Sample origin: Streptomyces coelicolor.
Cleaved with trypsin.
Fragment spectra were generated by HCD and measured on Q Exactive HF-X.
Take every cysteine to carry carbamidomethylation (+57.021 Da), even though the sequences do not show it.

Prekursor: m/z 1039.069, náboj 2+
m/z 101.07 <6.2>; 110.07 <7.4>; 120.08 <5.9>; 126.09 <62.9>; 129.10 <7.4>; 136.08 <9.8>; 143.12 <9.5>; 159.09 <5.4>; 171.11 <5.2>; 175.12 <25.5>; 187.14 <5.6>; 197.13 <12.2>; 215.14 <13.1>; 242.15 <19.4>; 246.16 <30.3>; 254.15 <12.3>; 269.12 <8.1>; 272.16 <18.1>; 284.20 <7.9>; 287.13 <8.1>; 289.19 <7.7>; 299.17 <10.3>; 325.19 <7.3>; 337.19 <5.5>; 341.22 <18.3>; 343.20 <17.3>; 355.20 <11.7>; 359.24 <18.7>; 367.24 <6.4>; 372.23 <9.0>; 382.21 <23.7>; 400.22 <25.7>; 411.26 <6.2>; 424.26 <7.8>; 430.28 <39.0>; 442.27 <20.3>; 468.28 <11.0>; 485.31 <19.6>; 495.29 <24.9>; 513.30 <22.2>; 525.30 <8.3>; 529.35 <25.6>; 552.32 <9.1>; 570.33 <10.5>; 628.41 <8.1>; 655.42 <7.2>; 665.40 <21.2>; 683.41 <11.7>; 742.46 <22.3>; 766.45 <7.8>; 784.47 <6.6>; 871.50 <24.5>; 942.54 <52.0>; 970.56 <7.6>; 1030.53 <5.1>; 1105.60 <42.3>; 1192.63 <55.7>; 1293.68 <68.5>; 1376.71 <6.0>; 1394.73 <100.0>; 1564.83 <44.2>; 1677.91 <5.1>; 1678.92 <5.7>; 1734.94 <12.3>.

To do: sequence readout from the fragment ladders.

The precursor sits at m/z 1039.069 with charge 2+, so the neutral mass is 2076.123 Da.

The y series is read from the C-terminus and starts from water plus a proton (19.018):
y1 175.12: +156.10 = R
y2 246.16: +71.04 = A
y3 359.24: +113.08 = L/I
y4 430.28: +71.04 = A
y5 529.35: +99.07 = V
y6 628.41: +99.06 = V
y7 742.46: +114.05 = N
y8 871.50: +129.04 = E
y9 942.54: +71.04 = A
y10 1105.60: +163.06 = Y
y11 1192.63: +87.03 = S
y12 1293.68: +101.05 = T
y13 1394.73: +101.05 = T
y ion 1564.83: +170.10 = perhaps A + V, or G + L/I (order unknown)
y ion 1677.91: +113.08 = L/I
y ion 1734.94: +57.03 = G
Difference between MH+ and the last y ion: 342.19 = perhaps R + W (order unknown)

b series read N-terminus first; origin at a proton (1.007):
b ion 242.15: +241.14 = perhaps L/I + Q (order unknown)
b ion 343.20: +101.05 = T
b ion 400.22: +57.02 = G
b ion 513.30: +113.08 = L/I
b ion 683.41: +170.11 = perhaps A + V, or G + L/I (order unknown)

Reading, N- to C-terminus: (241.14 Da)TGL(170.11 Da)TTSYAENVVALAR (unresolved stretches are given as masses). L = Leu or Ile.

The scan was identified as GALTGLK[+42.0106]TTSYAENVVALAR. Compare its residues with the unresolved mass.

Gap 241.14 -> GAL (241.143)
Gap 170.11 -> K[+42.0106] (170.106)
Calculated mass 2076.122 Da; observed 2076.123 Da.

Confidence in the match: confident, 99%
Matched peaks:
175.12	y(1) +R
246.16	y(2) +A
359.24	y(3) +L
430.28	y(4) +A
529.35	y(5) +V
628.41	y(6) +V
742.46	y(7) +N
871.50	y(8) +E
942.54	y(9) +A
1105.60	y(10) +Y
1192.63	y(11) +S
1293.68	y(12) +T
1394.73	y(13) +T
1564.83	y(14) +K[+42.0106]
1677.91	y(15) +L
1734.94	y(16) +G
242.15	b(3) +GAL
343.20	b(4) +T
400.22	b(5) +G
513.30	b(6) +L
683.41	b(7) +K[+42.0106]
1376.71	y(13)-H2O
325.19	b(4)-H2O
382.21	b(5)-H2O
495.29	b(6)-H2O
665.40	b(7)-H2O
766.45	b(8)-H2O
101.07	a(2)
372.23	a(5)
485.31	a(6)
171.11	int GL
187.14	int LT-CO
197.13	int LT-H2O
215.14	int LT
254.15	int K[+42.0106]T-H2O
272.16	int K[+42.0106]T
284.20	int LK[+42.0106]
341.22	int GLK[+42.0106]
442.27	int TGLK[+42.0106]
126.09	Imm-K(ac)-NH3
136.08	Imm-Y
143.12	Imm-K(ac)
1678.92	y(15) M+1